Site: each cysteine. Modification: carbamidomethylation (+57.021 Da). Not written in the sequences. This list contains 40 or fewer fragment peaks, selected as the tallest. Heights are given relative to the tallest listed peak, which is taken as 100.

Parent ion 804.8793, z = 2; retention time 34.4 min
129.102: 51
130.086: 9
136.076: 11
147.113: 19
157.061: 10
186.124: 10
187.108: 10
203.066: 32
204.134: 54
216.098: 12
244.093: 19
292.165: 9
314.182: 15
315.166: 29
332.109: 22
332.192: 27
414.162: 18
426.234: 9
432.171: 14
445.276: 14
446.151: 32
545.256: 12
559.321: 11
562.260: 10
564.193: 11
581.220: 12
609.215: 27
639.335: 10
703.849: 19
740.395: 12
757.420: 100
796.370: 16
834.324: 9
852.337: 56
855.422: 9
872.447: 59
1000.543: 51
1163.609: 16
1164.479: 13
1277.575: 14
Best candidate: SDENYKDPTNLQGK
How sure: almost certain
Calculated mass: 1607.7427 Da
Explained intensity: 90%
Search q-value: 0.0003
Protein's organism: Bos taurus
Specificity: one end was not made by the enzyme
Labelled peaks:
m/z 129.102: y1-H2O
m/z 130.086: y1-NH3
m/z 136.076: immonium Y
m/z 147.113: y1
m/z 186.124: y2-H2O
m/z 187.108: y2-NH3
m/z 203.066: b2
m/z 204.134: y2
m/z 216.098: internal TN
m/z 244.093: internal EN
m/z 292.165: internal YK
m/z 314.182: y3-H2O
m/z 315.166: y3-NH3
m/z 332.109: b3
m/z 332.192: y3
m/z 426.234: internal PTNL
m/z 445.276: y4
m/z 446.151: b4
m/z 559.321: y5
m/z 581.220: a5
m/z 609.215: b5
m/z 703.849: y12 2+
m/z 740.395: y7-NH3
m/z 757.420: y7
m/z 796.370: p-NH3 2+
m/z 834.324: b7-H2O
m/z 852.337: b7
m/z 855.422: y8-NH3
m/z 872.447: y8
m/z 1000.543: y9
m/z 1163.609: y10
m/z 1164.479: b10
m/z 1277.575: b11

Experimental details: Species: Bos taurus. Experimental condition: material: rod outer segment membranes. Proteins were subjected to digestion with trypsin. The measurements used Orbitrap Exploris 480 as the mass spectrometer and HCD for fragmentation.